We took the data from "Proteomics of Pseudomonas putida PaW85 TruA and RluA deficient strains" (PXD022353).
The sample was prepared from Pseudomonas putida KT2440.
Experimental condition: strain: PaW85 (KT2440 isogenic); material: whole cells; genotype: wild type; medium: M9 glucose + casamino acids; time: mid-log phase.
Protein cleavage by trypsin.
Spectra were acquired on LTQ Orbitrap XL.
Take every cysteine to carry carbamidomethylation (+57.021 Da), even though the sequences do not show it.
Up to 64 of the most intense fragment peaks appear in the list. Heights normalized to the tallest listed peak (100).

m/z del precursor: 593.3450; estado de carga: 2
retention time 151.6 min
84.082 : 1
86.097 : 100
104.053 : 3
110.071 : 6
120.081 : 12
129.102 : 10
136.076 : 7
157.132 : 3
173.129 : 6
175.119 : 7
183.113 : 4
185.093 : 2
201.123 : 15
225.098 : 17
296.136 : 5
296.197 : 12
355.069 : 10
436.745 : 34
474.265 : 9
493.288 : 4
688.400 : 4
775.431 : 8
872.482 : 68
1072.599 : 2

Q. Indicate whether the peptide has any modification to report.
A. No, none.

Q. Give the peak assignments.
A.
175.119,y1 +R
474.265,y4 +GLE
688.400,y6 +TI
775.431,y7 +S
872.482,y8 +P
436.745,y8²⁺
493.288,y9²⁺ +L
1072.599,y10 +S
201.123,b2 +IS
183.113,b2-H2O
296.197,b3-H2O
173.129,a2
185.093,internal-PS
86.097,Imm-L/I

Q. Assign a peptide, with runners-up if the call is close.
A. ISLPSTIGLER, confident, 99%

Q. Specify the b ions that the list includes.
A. b2.

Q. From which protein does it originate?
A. Hydroxyacylglutathione hydrolase (gloB, Q88FF3), residues 207 to 217.

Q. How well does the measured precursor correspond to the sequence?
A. Calculated m/z: 593.3455; error: -0.9 ppm.